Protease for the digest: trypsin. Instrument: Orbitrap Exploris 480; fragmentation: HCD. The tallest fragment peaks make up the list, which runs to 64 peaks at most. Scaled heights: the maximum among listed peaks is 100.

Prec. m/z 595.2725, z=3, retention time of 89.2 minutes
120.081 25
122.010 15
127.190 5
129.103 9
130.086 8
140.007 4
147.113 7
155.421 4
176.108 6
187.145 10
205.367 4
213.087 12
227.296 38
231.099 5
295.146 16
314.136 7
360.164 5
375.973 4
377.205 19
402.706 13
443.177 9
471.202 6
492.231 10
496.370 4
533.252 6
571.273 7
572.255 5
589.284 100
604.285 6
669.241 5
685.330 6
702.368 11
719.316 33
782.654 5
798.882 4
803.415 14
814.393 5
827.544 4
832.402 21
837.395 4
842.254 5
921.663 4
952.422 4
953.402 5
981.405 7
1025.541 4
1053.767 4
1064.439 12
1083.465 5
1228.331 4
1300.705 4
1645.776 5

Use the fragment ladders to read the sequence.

Precursor record: m/z 595.2725 | charge 3+ | neutral mass 1782.796 Da.

From the C-terminus, the y series, with water plus one proton (19.018) as its origin:
y1 147.113: +128.095 = K
y3 377.205: +230.092 = a gap that may be E + T, or M + V (this step gives no order)
y4 492.231: +115.026 = D
y5 589.284: +97.053 = P
y6 702.368: +113.084 = L/I
y7 803.415: +101.047 = T
y8 952.422: +149.007 = C(+45.99)
End of the y ladder to MH+: 831.38 = a gap of unknown composition

b series, reading in from the N-terminus, initial value a proton (1.007):
b? 533.252: +532.245 = a gap of unknown composition
b? 604.285: +71.033 = A
b? 719.316: +115.031 = D
b? 832.402: +113.086 = L/I
b? 981.405: +149.003 = C(+45.99)

These singly charged ions give only part of the sequence: [532.245 Da]ADLC(mmts)TLPD[230.092 Da]K. L = Leu or Ile.

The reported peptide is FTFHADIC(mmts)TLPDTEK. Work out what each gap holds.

- FTFH: calculated 532.243, observed 532.245
- TE: calculated 230.090, observed 230.092
Total: 1782.796 Da calculated, 1782.796 Da from the precursor.

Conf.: 0.99
Identified fragments: 120.08 (immonium F); 129.10 (y1-H2O+); 130.09 (y1-NH3+); 147.11 (y1+); 213.09 (PD internal); 231.10 (TE internal); 295.15 (y5++); 314.14 (PDT internal); 360.16 (b6++); 377.21 (y3+); 443.18 (PDTE internal); 471.20 (FHAD internal); 492.23 (y4+); 533.25 (b4+); 571.27 (y5-H2O+); 572.26 (y5-NH3+); 589.28 (y5+); 604.29 (b5+); 702.37 (y6+); 719.32 (b6+); 803.42 (y7+); 814.39 (b7-H2O+); 832.40 (b7+); 952.42 (y8+); 953.40 (a8+); 981.41 (b8+); 1064.44 (b9-H2O+)